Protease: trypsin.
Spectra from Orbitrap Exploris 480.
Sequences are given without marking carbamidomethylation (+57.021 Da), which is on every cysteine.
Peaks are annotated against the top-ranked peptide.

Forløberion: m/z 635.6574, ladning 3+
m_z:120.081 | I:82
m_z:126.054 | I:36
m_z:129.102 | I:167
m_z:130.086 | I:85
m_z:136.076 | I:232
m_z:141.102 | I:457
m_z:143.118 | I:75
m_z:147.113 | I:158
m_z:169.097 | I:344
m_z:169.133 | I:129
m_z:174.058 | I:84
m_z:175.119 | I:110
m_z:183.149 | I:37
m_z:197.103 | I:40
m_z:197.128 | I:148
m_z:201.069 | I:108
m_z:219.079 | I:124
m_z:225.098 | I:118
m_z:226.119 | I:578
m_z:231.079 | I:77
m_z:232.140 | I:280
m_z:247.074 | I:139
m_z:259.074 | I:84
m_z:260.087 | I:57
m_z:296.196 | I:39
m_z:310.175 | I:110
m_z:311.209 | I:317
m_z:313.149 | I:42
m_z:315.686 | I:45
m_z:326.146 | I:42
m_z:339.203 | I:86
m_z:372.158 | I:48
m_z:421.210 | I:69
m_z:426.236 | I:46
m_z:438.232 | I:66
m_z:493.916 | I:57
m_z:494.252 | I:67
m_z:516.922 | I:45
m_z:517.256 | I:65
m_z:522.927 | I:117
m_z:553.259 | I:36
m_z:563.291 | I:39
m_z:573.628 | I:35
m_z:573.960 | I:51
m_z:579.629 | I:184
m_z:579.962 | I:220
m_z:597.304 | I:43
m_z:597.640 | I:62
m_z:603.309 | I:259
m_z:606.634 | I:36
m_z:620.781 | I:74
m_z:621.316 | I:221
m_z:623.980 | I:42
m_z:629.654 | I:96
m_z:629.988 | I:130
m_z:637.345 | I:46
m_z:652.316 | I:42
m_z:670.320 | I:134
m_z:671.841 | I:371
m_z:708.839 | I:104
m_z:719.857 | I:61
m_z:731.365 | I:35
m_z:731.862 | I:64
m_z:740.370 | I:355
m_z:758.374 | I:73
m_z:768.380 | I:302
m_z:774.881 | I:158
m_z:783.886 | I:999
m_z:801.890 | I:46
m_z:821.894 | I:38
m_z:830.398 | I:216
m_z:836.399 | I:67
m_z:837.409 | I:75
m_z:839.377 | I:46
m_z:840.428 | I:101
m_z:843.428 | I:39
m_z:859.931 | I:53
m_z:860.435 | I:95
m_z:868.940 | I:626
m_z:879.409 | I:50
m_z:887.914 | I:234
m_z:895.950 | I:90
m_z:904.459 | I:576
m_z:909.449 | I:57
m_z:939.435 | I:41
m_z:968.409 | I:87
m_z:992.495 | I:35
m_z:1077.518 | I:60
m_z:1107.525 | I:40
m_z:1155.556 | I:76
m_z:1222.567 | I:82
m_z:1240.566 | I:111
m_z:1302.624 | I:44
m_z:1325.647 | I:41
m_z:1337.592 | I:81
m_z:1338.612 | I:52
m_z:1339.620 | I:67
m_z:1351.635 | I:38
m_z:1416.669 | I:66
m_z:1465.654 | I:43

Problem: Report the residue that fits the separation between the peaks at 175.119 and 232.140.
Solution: Observed difference: 57.021. Matching residue: glycine (G). Residue mass: 57.021.

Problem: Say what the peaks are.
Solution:
- y1 +R, 175.12
- y2 +G, 232.14
- y5++ +RLE, 315.69
- y10++, 621.32
- y11++ +T, 671.84
- y12++ +H, 740.37
- y13++ +S, 783.89
- y14++ +I, 840.43
- y15++ +G, 868.94
- y15+++, 579.63
- y16++ +A, 904.46
- y16+++, 603.31
- b2 +PA, 169.10
- b3 +G, 226.12
- b4 +I, 339.20
- b5 +S, 426.24
- b6 +H, 563.29
- y7-NH3, 843.43
- y11-NH3, 1325.65
- y12-H2O++, 731.37
- y12-NH3++, 731.86
- y13-H2O++, 774.88
- y15-H2O++, 859.93
- y16-NH3++, 895.95
- a2, 141.10
- a4, 311.21
- parent-H2O+++, 629.65
- parent-NH3+++, 629.99
- SH-CO internal, 197.10
- SH internal, 225.10
- SHT internal, 326.15
- Imm-F, 120.08
- y15+++ M+1, 579.96
- y15-H2O++ M+1, 860.44

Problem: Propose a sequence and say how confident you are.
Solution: PAGISHTFSFTERLEGR [99%]